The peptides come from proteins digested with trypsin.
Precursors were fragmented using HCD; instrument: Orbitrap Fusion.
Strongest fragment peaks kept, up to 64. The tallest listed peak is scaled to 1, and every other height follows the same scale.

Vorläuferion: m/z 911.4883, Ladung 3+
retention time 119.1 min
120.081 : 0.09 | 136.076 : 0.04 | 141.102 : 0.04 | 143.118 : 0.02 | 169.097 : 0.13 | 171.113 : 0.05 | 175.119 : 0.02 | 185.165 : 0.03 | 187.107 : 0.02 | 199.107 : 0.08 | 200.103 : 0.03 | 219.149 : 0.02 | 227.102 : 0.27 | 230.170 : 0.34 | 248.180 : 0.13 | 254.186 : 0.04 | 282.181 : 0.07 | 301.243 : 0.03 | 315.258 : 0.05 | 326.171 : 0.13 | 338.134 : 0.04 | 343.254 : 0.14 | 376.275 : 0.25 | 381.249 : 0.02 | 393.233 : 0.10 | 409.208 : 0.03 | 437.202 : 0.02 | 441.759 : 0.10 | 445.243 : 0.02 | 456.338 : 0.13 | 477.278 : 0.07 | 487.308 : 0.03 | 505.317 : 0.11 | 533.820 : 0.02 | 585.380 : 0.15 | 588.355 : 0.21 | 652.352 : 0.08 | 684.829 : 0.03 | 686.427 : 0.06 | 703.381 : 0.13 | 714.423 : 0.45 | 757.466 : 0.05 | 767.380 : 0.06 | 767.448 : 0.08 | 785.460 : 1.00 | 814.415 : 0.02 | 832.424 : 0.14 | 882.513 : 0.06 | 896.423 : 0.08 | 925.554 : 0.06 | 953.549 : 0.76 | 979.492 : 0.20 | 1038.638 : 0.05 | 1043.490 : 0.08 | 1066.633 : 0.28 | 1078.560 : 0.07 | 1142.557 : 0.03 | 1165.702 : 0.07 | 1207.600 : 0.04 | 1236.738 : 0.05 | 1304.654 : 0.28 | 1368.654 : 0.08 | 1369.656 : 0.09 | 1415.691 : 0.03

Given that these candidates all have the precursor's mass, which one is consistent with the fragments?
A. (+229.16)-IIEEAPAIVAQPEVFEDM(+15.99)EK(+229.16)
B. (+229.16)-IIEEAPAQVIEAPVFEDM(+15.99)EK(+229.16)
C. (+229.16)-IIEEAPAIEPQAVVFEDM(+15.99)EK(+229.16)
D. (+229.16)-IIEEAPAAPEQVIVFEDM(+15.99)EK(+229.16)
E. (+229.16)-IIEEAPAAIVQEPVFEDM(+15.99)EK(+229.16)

The answer is A. b and y ions that find a matching peak: 19 for A, 14 for B, 15 for C, 14 for D and 17 for E.

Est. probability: 99%
Interpreted peaks: Imm-F (120.081), internal-AP-CO (141.102), internal-VA-CO (143.118), internal-AP (169.097), internal-VA (171.113), internal-PE-CO (199.107), internal-AQ (200.103), internal-PE (227.102), whole tag (230.170), internal-PAI (282.181), a1 (315.258), internal-PEV (326.171), b1 (343.254), y1 (376.275), internal-PAIV (381.249), b2 (456.338), y2-H2O (487.308), y2 (505.317), b3 (585.380), y3-CH4SO (588.355), y3 (652.352), y9++ (684.829), a4 (686.427), y4-CH4SO (703.381), b4 (714.423), a5 (757.466), y4 (767.380), b5-H2O (767.448), b5 (785.460), y5-CH4SO (832.424), b6 (882.513), y5 (896.423), a7 (925.554), b7 (953.549), y6-CH4SO (979.492), a8 (1038.638), y6 (1043.490), b8 (1066.633), y7-CH4SO (1078.560), y7 (1142.557), b9 (1165.702), y8-CH4SO (1207.600), b10 (1236.738), y9-CH4SO (1304.654), y9 (1368.654), y9 iso1 (1369.656)